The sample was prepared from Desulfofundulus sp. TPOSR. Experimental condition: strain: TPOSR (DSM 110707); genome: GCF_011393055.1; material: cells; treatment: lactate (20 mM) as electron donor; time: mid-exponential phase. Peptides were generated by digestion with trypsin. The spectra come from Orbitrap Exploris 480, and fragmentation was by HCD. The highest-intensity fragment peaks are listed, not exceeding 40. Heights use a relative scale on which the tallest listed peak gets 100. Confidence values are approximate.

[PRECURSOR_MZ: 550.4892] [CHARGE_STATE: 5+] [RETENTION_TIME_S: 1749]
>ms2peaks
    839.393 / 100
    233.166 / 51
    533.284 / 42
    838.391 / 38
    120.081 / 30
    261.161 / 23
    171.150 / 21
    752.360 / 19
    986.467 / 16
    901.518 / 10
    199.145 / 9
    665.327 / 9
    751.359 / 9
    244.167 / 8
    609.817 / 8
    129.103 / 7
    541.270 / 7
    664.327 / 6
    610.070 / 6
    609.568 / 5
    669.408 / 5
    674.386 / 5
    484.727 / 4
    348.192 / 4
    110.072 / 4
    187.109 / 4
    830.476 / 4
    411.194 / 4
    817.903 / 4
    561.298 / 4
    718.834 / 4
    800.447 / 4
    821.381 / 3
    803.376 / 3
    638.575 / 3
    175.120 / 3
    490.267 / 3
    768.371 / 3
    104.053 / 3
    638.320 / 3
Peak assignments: 244.17: y2+ +PK; 718.83: y13++; 768.37: y14++ +V; 817.90: y15++ +V; 199.15: b2+ +VV; 129.10: y1-H2O+; 171.15: a2+; 104.05: imm. M; 110.07: imm. H
Top hit: VVDPAKIDYLVVNHVEMDHSGSVPK
Reliability: toss-up
Likely interfering peptide: VVAGVLGELSR/2 at m/z 550.33, with 175.12: y1+; 561.30: y5+; 674.39: y6+; 830.48: y8+; 901.52: y9+